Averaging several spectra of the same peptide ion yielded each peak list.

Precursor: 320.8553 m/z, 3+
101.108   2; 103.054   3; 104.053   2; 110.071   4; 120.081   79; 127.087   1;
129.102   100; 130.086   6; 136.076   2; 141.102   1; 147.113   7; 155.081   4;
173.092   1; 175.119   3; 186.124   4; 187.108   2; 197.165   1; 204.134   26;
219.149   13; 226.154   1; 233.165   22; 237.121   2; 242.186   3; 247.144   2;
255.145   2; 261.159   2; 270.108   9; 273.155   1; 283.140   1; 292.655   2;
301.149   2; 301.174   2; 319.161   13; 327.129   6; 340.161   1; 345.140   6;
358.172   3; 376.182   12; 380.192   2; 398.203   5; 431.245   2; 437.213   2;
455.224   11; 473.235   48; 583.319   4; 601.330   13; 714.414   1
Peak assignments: y1 +K = 147.11 | y2 +G = 204.13 | y3 +N[Deamidated] = 319.16 | y4 +G = 376.18 | y5 +P = 473.24 | y5++ = 237.12 | y6 +K = 601.33 | y7 +I = 714.41 | y8++ +F = 431.25 | b2 +VF = 247.14 | y1-H2O = 129.10 | y1-NH3 = 130.09 | y2-H2O = 186.12 | y2-NH3 = 187.11 | y3-H2O = 301.15 | y4-H2O = 358.17 | y6-NH3++ = 292.66 | a2 = 219.15 | int PG-CO = 127.09 | int PG = 155.08 | int KP = 226.15 | int FI-CO = 233.17 | int IK = 242.19 | int FI = 261.16 | int PGN[Deamidated] = 270.11 | int PGN[Deamidated]G = 327.13 | int KPGN[Deamidated] = 398.20 | imm. K = 101.11 | imm. F = 120.08
Peptide call: VFIKPGN[Deamidated]GK, almost certain, 99%
Mods: deamidation on N7
Backbone bonds with an ion: 8 of 8
Organism: Escherichia coli
Order not shown by the fragments: none

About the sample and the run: Biological source: Escherichia coli. Ion dissociation was performed by HCD.